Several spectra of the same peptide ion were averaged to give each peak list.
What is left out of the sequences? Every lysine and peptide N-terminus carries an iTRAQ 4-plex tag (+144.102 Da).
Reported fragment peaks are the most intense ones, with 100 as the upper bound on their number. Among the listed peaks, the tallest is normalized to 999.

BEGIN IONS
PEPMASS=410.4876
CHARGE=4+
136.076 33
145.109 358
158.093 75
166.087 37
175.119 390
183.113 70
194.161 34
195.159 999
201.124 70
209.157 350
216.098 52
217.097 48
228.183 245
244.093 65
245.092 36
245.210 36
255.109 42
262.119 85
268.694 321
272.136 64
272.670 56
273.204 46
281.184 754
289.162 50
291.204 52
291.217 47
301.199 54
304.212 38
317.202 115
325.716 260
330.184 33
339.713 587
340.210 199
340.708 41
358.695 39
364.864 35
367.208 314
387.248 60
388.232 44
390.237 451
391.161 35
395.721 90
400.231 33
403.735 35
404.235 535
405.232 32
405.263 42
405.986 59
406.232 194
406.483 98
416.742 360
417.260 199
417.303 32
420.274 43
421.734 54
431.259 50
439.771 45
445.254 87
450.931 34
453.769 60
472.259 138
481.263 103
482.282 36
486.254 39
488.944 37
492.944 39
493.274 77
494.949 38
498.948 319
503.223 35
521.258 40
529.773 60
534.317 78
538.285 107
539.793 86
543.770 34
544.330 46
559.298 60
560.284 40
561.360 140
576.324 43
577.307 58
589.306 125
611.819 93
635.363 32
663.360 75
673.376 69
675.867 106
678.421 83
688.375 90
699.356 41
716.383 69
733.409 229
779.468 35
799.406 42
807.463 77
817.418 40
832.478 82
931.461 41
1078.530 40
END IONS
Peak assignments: 281.184 (y3++), 339.713 (b3++), 404.235 (b4++), 175.119 (y1+), 416.742 (y6++), 145.109 (whole tag), 209.157 (b1++), 367.208 (y5++), 733.409 (y5+), 340.210 (b3++ 13C), 406.232 (p-NH3++++), 561.360 (y3+), 472.259 (y7-H2O++), 538.285 (y8++), 481.263 (y7++), 406.483 (p-NH3++++ 13C), 611.819 (y9++), 395.721 (b4-NH3++), 445.254 (b5-NH3++), 539.793 (b7++), 262.119 (int(FN)), 678.421 (b3+), 832.478 (y6+), 807.463 (b4+), 158.093 (y1-NH3+), 716.383 (y5-NH3+), 244.093 (int(NE)), 272.136 (y2-NH3+), 529.773 (y8-NH3++), 387.248 (int(KN)), 559.298 (int(GDKN)), 453.769 (b5++), 405.986 (p-H2O++++), 272.670 (y3-NH3++), 216.098 (int(NE-CO)), 289.162 (y2+), 544.330 (y3-NH3+), 388.232 (int(DK)), 340.708 (b3++ 13C2), 358.695 (y5-NH3++), 488.944 (b9+++), 482.282 (b6++), 391.161 (int(FNE)), 779.468 (a4+), 450.931 (b8+++), 330.184 (y4-NH3++), 417.303 (b1+)
Peptide matches:
* KFNEVGDKNR (0.99)
PTMs: only the fixed ones; Formula: C63[13C]9H119N20[15N]3O20; Matched intensity: 57%

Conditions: Sample organism: Plasmodium falciparum. Fragmentation method: HCD.